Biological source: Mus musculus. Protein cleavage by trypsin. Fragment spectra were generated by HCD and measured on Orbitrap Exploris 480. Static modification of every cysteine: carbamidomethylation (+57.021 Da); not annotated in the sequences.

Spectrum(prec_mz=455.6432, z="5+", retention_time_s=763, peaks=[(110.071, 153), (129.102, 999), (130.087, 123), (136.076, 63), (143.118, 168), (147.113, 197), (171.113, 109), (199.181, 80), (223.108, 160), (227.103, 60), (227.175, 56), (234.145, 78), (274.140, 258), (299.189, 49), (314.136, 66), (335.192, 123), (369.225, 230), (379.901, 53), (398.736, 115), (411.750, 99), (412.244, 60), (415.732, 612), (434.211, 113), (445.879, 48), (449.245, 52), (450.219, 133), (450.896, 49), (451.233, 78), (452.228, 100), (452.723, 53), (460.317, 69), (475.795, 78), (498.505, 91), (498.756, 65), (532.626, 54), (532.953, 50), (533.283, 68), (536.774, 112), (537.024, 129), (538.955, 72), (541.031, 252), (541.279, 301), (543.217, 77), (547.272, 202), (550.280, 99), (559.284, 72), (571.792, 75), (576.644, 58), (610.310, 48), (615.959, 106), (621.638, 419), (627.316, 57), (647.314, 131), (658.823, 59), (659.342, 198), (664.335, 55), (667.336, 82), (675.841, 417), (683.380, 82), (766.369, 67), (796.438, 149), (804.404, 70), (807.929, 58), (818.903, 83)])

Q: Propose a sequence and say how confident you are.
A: LGIKPESAQPHRPTTNPN(+0.98)TSK
P(correct): 99%

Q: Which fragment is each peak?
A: 110.071 -> immonium H, 129.102 -> y1-H2O, 130.087 -> y1-NH3, 143.118 -> a2, 147.113 -> y1, 171.113 -> b2, 234.145 -> y2, 274.140 -> y5++, 314.136 -> internal PES, 335.192 -> y3, 398.736 -> b8++, 450.219 -> y4, 450.896 -> y12+++, 451.233 -> y12+++ 13C, 547.272 -> y5, 576.644 -> b16+++, 621.638 -> y17+++, 627.316 -> y11++, 664.335 -> y18+++, 675.841 -> y12++, 818.903 -> y15++

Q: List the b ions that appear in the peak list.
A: b2, b8 and b16.

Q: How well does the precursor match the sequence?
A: Calculated m/z: 455.6426; error: +1.4 ppm.

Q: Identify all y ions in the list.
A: y1, y2, y3, y4, y5, y11, y12, y15, y17 and y18.